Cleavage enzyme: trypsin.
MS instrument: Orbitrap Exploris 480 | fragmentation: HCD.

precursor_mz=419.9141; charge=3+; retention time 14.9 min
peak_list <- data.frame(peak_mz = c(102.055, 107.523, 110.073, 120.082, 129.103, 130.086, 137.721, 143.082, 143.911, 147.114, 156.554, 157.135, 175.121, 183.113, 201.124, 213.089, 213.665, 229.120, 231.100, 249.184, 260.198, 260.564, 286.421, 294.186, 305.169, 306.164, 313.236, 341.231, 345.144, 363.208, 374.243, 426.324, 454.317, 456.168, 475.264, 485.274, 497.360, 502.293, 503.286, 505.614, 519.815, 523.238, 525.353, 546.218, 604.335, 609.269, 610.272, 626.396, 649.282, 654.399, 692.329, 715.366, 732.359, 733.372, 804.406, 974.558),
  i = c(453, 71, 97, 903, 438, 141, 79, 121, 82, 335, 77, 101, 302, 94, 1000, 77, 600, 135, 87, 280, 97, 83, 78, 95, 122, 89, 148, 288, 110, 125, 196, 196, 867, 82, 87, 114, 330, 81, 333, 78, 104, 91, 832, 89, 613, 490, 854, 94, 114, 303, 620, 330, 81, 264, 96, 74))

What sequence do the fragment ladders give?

The precursor sits at m/z 419.9141 with charge 3+, so the neutral mass is 1256.720 Da.

y series | from C-terminus | start H2O + H+ (19.018):
y1 147.114: +128.096 = K
y2 260.198: +113.084 = L/I
y3 374.243: +114.045 = N
y4 503.286: +129.043 = E
y5 604.335: +101.049 = T
y6 733.372: +129.037 = E
y7 804.406: +71.034 = A
Remainder from the last y ion to MH+: 453.32 = an unread stretch

b series, N-terminal residue first, counted from a proton (1.007):
b 341.231: +340.224 = an unread stretch
b 454.317: +113.086 = L/I
b 525.353: +71.036 = A
b 654.399: +129.046 = E

Result: (340.224 Da)LAETENLK, incomplete where a mass is shown. Each L may be isoleucine.

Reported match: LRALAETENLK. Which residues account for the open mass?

LRA weighs 340.222, for the gap of 340.224.
Total: 1256.709 Da calculated, 1256.720 Da from the precursor.

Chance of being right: 0.99
Labelled peaks:
454.317  b4
525.353  b5
604.335  y5
102.055  Imm-E
129.103  y1-H2O
147.114  y1
503.286  y4
715.366  y6-H2O
497.360  a5
654.399  b6
341.231  b3
733.372  y6
374.243  y3
426.324  a4
313.236  a3
130.086  y1-NH3
485.274  y4-H2O
345.144  internal TEN
260.198  y2
804.406  y7